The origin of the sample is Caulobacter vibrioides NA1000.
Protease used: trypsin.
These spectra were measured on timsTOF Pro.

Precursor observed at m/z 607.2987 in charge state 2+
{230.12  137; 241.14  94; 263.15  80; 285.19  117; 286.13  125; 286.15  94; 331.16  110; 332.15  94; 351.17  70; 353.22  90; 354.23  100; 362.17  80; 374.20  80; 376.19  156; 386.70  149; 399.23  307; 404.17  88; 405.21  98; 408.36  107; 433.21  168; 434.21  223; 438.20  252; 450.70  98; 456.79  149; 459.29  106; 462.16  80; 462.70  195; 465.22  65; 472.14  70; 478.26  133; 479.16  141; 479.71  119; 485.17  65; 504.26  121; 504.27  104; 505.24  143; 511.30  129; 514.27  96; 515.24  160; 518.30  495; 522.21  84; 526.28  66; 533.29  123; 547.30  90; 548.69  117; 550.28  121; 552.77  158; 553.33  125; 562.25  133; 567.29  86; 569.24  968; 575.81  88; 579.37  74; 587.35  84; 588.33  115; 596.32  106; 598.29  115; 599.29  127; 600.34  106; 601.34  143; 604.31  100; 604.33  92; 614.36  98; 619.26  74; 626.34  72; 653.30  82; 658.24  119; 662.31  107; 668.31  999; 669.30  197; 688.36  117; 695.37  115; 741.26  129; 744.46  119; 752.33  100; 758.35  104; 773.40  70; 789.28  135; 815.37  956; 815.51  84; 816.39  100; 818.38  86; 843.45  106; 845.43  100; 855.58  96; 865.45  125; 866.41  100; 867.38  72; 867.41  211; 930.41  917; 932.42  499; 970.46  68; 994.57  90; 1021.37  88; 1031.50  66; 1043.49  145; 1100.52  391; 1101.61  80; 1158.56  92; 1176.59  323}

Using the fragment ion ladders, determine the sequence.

The precursor ion at m/z 607.2987 carries charge 2+, so its neutral mass is 1212.583 Da.

y-ion series, C-terminus onward, starting at 19.018 (water plus a proton):
y ion 351.17: +332.15 = an unresolved gap
y ion 438.20: +87.03 = S
y ion 569.24: +131.04 = M
y ion 668.31: +99.07 = V
y ion 815.37: +147.06 = F
y ion 930.41: +115.04 = D
y ion 1043.49: +113.08 = L/I
y ion 1100.52: +57.03 = G
Taking the last y ion from MH+ leaves 113.07 = L/I

Partial sequence: LGLDFVMS<332.15>. Any L could be I.

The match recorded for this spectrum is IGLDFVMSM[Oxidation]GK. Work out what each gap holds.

332.15 Da is M[Oxidation]GK, whose residues add up to 332.152.
Its calculated mass is 1212.588 Da, and the precursor gives 1212.583.

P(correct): 99%
Assigned peaks: 351.17 [y(3)+] | 438.20 [y(4)+] | 569.24 [y(5)+] | 668.31 [y(6)+] | 815.37 [y(7)+] | 930.41 [y(8)+] | 1043.49 [y(9)+] | 1100.52 [y(10)+] | 399.23 [b(4)+] | 374.20 [y(4)-CH4SO+] | 604.31 [y(6)-CH4SO+] | 866.41 [y(8)-CH4SO+] | 845.43 [b(8)-H2O+] | 598.29 [parent-H2O++] | 362.17 [DFV internal] | 376.19 [LDF internal] | 433.21 [GLDF internal]